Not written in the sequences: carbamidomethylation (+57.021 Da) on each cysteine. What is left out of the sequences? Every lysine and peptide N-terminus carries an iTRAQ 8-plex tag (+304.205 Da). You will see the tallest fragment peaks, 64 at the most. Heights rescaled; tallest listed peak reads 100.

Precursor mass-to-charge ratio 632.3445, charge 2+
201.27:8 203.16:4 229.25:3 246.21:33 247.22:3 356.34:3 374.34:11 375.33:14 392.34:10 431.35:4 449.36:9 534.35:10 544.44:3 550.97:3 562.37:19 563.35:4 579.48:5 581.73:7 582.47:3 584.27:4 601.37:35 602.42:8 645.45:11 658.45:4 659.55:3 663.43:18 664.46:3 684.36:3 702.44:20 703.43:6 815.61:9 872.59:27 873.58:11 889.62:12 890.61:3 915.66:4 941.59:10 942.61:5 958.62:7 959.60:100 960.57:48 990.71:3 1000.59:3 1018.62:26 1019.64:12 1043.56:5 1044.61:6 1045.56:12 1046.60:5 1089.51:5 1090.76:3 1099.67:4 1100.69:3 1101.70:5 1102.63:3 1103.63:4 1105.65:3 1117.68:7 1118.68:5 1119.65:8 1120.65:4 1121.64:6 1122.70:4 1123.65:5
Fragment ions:
  229.25 y2-NH3
  246.21 y2
  375.33 y3
  392.34 b1
  431.35 b2-H2O
  449.36 b2
  534.35 a3
  544.44 b3-H2O
  562.37 b3
  563.35 b3 iso1
  584.27 y5-NH3
  601.37 y5
  602.42 y5 iso1
  645.45 b4-H2O
  663.43 b4
  664.46 b4 iso1
  684.36 y6-H2O
  702.44 y6
  703.43 y6 iso1
  815.61 y7
  872.59 y8
  873.58 y8 iso1
  889.62 b6
  890.61 b6 iso1
  1000.59 b7-H2O
  1018.62 b7
  1019.64 b7 iso1
  1089.51 b8
Rank 1: SGLTPEEAR (prob. 0.99)
Modifications: only the fixed ones | Formula: C46[13C]7H90N15[15N]O19 | Monoisotopic mass: 1262.6773 Da | Matched intensity: 50% | Cleavages seen: 7 of 8 | Neutral mass: 1262.674 Da | Order not fixed by the main ion series: P5-E6

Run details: The biological source of the sample is Rattus rattus. Rat INS-1E insulinoma cells were treated with palmitate or thapsigargin over a time course (0, 4, 16, 24 h) in biological duplicate, each set labelled with iTRAQ 8-plex. The study maps the beta-cell proteome response to lipotoxicity and ER stress. Sample details: material: INS-1E insulinoma cells; strain: INS-1E. Proteolytic enzyme: trypsin. Run on LTQ Orbitrap Velos, fragmented with CID. Expect fragment mass errors of up to 0.5 m/z.